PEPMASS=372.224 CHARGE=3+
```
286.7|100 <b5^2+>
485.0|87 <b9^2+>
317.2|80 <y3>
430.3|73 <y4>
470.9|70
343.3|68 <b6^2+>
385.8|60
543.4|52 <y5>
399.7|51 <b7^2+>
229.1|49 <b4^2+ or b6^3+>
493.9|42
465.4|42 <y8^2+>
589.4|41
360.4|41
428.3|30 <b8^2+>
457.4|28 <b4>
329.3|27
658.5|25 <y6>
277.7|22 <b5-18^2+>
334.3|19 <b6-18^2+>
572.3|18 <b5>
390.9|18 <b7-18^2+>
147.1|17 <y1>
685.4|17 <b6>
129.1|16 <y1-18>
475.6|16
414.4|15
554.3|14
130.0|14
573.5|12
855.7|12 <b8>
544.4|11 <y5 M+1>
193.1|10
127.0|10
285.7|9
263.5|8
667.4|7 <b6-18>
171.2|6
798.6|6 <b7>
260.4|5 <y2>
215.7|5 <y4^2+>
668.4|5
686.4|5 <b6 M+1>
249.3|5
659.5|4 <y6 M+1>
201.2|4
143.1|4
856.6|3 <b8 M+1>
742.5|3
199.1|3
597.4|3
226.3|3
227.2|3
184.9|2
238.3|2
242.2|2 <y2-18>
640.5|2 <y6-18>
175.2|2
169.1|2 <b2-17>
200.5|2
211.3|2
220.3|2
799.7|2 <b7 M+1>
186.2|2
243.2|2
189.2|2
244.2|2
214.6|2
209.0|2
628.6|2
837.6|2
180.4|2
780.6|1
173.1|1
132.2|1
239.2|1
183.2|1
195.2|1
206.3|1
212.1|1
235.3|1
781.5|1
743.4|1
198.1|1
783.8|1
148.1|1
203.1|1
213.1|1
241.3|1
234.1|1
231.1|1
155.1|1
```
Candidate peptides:
1) GKRDDLLGLK (0.99)
Modifications: none
Bond coverage: 7 of 9
Source protein: DNA-directed RNA polymerase subunit beta' (rpoC, P60284)
Residues: 1157-1166
Neutral mass: 1113.650 Da
Residues the ladder does not order: G1-K2, R3-D4

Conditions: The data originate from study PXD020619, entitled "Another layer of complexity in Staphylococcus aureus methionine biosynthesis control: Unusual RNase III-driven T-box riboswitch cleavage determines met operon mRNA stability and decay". The sample comes from Staphylococcus aureus subsp. aureus str. Newman. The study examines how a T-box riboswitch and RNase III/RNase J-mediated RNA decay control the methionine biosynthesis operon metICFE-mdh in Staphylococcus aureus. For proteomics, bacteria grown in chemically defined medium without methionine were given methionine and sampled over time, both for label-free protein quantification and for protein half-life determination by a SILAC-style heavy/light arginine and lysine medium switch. Digestion protease: trypsin. The fragment scans are low resolution (about ±0.5 m/z).